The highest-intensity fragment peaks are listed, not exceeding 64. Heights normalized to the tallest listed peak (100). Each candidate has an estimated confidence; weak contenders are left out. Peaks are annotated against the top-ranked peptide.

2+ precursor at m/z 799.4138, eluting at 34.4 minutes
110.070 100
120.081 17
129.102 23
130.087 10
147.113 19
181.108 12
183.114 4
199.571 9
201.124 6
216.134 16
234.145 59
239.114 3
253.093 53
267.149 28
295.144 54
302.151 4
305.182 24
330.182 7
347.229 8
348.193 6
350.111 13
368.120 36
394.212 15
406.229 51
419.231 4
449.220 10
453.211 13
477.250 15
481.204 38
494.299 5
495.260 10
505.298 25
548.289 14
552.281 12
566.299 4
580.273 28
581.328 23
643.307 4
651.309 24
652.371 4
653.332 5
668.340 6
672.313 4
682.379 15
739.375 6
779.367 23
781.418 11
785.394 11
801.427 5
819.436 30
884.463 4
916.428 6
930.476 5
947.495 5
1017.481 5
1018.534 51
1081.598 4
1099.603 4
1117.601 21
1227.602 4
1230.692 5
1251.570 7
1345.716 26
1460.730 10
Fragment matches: 147.113: y1 +K | 1018.534: y8 | 1117.601: y9 +V | 1230.692: y10 +I | 368.120: b3 +M[Oxidation]GY | 481.204: b4 +I | 580.273: b5 +V | 129.102: y1-H2O | 130.087: y1-NH3 | 1099.603: y9-H2O | 350.111: b3-H2O | 453.211: a4 | 552.281: a5
Sequence: M[Oxidation]GYIVNEKRC[Carbamidomethyl]ALK, 90%
Calculated mass: 1596.8116 Da
Mass error: +0.9 ppm
Matched intensity: 25%
Bond coverage: 4 of 12
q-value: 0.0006
Source protein: Cyclic nucleotide-binding domain-containing protein (A0A5K4FD13)
Residues: 286-298
Taxon: Schistosoma mansoni
Observed mass: 1596.813 Da
Order not fixed by the main ion series: M1-Y3, N6-L12

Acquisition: Sample source (organism): Schistosoma mansoni. Sample conditions: material: esophageal fragment; time: adult, 45 days after mouse infection. Enzyme used for proteolysis: trypsin.